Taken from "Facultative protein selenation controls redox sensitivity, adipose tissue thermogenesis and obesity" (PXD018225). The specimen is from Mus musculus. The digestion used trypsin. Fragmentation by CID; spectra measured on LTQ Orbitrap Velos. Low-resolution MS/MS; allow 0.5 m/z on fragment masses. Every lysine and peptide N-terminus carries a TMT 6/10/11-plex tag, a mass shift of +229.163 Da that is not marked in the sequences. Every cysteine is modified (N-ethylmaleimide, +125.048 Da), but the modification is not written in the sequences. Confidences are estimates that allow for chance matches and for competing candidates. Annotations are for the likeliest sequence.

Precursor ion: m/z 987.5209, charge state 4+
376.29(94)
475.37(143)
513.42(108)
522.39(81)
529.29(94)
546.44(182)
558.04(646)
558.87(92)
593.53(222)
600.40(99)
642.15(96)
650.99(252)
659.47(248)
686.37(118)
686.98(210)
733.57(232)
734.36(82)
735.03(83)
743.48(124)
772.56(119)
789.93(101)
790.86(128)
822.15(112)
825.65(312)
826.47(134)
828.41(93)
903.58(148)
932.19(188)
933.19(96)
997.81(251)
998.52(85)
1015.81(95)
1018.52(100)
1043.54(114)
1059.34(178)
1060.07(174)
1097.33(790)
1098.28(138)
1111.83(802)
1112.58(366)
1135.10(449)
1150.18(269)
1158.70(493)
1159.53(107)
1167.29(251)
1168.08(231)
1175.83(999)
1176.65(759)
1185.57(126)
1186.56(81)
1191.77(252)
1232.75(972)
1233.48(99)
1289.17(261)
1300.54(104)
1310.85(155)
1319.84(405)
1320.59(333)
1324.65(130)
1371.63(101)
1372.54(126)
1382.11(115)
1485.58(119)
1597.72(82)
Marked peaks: 376.29 [y1 +K]; 475.37 [y2 +V]; 546.44 [y3 +A]; 659.47 [y4 +L]; 772.56 [y5 +L]; 903.58 [y6 +M]; 1018.52 [y7 +D]; 733.57 [y11^2]; 789.93 [y12^2 +L]; 825.65 [y13^2 +A]; 932.19 [y15^2 +NV]; 997.81 [y16^2 +M]; 1111.83 [y17^2 +C]; 1175.83 [y18^2 +Q]; 1289.17 [y20^2 +LL]; 1324.65 [y21^2 +A]; 1382.11 [y22^2 +D]; 529.29 [b3 +GIE]; 600.40 [b4 +A]; 828.41 [b5 +C]; 1043.54 [b7 +TN]; 558.04 [b8^2 +A]; 1185.57 [b9 +A]; 1300.54 [b10 +D]; 1371.63 [b11 +A]; 1597.72 [b13 +LL]; 1319.84 [b21^2]; 1015.81 [b25^3]; 1059.34 [b26^3 +M]; 1158.70 [b29^3 +LLA]; 1310.85 [b21-18^2]; 1097.33 [b27^3 or b8-17]; 1186.56 [b9+i]
Candidate peptides:
#1 GIEACTNAADALLQCMNVALRPGHDMLLAVK, firm, 99%
Modifications: only the fixed ones
Calculated monoisotopic mass: 3946.0343 Da
Protein's organism: Mus musculus
Order taken from the database: G1-E3, T6-N7, N17-V18, P22-H24